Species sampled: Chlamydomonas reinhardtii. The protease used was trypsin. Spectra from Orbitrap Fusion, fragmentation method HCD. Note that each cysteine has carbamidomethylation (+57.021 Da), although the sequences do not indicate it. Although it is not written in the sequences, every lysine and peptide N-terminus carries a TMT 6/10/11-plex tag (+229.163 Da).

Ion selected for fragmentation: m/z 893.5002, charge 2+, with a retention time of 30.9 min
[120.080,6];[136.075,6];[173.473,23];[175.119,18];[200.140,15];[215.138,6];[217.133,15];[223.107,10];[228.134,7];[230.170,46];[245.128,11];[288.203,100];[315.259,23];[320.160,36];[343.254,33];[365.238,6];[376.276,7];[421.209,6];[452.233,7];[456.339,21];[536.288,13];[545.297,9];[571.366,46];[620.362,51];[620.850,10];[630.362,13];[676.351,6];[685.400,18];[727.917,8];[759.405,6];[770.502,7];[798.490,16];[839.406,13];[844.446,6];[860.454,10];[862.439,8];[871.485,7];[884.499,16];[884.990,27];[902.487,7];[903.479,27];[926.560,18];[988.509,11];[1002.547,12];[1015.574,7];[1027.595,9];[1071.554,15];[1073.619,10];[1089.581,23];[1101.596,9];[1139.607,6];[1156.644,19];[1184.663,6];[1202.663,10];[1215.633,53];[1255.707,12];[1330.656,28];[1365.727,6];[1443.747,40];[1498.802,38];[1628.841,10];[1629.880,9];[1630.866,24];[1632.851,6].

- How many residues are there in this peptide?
  The peptide has 13 residues.

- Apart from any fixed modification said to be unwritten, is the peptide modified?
  No, nothing to report.

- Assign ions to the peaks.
  175.119  y1
200.140  internal NL-CO
228.134  internal NL
230.170  cleaved tag
288.203  y2
315.259  a1
343.254  b1
456.339  b2
571.366  b3
630.362  y5
685.400  b4
759.405  y6
770.502  a5
798.490  b5
860.454  y7
884.499  precursor-H2O++
884.990  precursor-NH3++
926.560  b6
988.509  y8
1027.595  b7
1101.596  y9
1139.607  b8-NH3
1156.644  b8
1215.633  y10
1255.707  b9
1330.656  y11
1443.747  y12
1498.802  b11

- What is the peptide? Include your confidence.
  * IIDNLQTEVQDLR | almost certain

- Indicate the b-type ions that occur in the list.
  b1, b2, b3, b4, b5, b6, b7, b8, b9 and b11.

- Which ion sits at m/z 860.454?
  The ion at m/z 860.454 is y7, corresponding to the last 7 residues (TEVQDLR), charge 1+.

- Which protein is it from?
  Kinesin-like protein KIN-8B (CHLRE_13g602400v5, A0A2K3D1C7), residues 390 to 402.

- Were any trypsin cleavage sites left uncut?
  No missed sites.